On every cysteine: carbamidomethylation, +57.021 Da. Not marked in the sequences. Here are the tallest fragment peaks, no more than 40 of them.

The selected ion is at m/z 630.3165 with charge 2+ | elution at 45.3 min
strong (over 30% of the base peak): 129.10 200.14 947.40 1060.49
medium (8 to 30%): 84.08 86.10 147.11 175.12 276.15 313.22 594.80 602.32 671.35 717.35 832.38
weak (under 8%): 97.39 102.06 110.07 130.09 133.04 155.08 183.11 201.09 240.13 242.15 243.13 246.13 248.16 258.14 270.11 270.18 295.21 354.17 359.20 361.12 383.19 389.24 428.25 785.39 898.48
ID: AKIDDDANLER - almost certain
Modifications: none | Chemical formula: C51H86N16O21 | Peptide ends: one end was not made by the enzyme | Residues whose order the peaks leave open: A7-E10
Annotated peaks:
- 84.08: Imm-K-NH3
- 86.10: Imm-L/I
- 102.06: Imm-E
- 175.12: y(1)
- 183.11: b(2)-NH3
- 200.14: b(2)
- 243.13: internal-LE
- 295.21: b(3)-H2O
- 313.22: b(3)
- 428.25: b(4)
- 594.80: y(10)++
- 602.32: y(5)
- 717.35: y(6)
- 832.38: y(7)
- 947.40: y(8)
- 1060.49: y(9)

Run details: The sample was sourced from Homo sapiens. Enzyme used for proteolysis: trypsin. Fragmentation by HCD; spectra measured on Q Exactive Plus.